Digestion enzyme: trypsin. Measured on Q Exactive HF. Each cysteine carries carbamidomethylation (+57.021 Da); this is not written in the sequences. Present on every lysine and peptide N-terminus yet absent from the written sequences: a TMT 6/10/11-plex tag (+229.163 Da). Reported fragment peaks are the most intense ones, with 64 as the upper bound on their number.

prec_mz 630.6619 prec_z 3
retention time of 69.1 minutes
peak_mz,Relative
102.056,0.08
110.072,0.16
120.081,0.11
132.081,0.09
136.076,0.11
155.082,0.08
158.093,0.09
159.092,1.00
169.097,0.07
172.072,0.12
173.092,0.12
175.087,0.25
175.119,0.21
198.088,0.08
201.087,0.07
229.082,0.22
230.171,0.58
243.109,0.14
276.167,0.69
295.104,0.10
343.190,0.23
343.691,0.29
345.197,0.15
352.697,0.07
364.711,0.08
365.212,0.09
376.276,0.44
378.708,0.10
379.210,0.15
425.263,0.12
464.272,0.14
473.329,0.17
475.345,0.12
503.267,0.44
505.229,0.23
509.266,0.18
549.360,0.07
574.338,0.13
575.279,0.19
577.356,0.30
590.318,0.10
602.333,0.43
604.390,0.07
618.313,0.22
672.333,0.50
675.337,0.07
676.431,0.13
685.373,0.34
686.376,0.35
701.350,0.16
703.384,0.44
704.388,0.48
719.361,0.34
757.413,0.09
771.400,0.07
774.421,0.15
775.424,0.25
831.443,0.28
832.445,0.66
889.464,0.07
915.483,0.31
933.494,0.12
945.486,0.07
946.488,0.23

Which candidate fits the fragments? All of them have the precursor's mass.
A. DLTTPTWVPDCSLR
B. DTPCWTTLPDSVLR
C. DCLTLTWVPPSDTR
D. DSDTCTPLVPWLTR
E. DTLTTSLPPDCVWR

C, DCLTLTWVPPSDTR. The counts of b and y ions that match are 2 for A, 4 for B, 11 for C, 3 for D and 2 for E.

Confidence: 99%
Labelled peaks: immonium W = 159.092, y2 = 276.167, b5 = 832.445, cleaved tag = 230.171, y6 = 672.333, b4 = 719.361, b6-H2O = 915.483, b2 = 505.229, b3 = 618.313, y1 = 175.119, y5 = 575.279, b4-H2O = 701.350, b1 = 345.197, b6 = 933.494, a3 = 590.318, y1-NH3 = 158.093, parent++ = 945.486, y7 = 771.400